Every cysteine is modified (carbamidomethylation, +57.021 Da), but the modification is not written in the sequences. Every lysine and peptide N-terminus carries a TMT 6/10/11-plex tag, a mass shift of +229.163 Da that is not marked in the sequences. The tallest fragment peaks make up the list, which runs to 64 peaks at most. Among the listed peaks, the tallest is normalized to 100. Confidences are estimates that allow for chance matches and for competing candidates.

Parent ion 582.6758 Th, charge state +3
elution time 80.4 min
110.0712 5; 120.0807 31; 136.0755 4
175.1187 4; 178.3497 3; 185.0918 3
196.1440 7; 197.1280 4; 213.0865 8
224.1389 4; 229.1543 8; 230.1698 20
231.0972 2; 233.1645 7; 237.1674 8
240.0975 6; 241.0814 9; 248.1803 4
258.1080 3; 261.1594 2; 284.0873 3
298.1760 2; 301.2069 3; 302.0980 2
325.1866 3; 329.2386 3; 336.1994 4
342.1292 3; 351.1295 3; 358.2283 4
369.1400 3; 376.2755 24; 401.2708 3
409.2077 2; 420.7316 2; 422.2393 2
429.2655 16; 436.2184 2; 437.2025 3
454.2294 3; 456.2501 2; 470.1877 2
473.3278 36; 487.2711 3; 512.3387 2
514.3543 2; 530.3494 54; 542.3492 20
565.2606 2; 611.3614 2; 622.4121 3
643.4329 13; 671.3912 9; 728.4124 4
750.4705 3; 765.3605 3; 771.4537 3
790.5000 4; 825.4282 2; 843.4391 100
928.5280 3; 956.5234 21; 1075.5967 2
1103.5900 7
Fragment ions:
* 376.28 = y1+ +K
* 473.33 = y2+ +P
* 237.17 = y2++
* 530.35 = y3+ +G
* 643.43 = y4+ +I
* 790.50 = y5+ +F
* 301.21 = b1+ +A
* 358.23 = b2+ +G
* 429.27 = b3+ +A
* 542.35 = b4+ +L
* 671.39 = b5+ +E
* 728.41 = b6+ +G
* 843.44 = b7+ +D
* 956.52 = b8+ +L
* 1103.59 = b9+ +F
* 512.34 = y3-H2O+
* 825.43 = b7-H2O+
* 401.27 = a3+
* 514.35 = a4+
* 928.53 = a8+
* 1075.60 = a9+
* 233.16 = int(LF-CO)
* 261.16 = int(LF)
* 284.09 = int(EGD-H2O)
* 302.10 = int(EGD)
* 120.08 = imm F
* 230.17 = tag ion
Match: AGALEGDLFIGPK
How sure: uncertain
Other possibilities: AGALEGDIFIGPK [uncertain]
The I/L forms fit the peaks equally well.
Measured neutral mass: 1745.006 Da

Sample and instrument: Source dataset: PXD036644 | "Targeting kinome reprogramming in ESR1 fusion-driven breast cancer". Species in the dataset: Homo sapiens and Mus musculus. Sample details: material: patient-derived xenograft tumor; clinical group: ER-positive breast cancer; fraction: 05. The digestion used trypsin. Acquisition details: instrument LTQ Orbitrap, fragmentation HCD.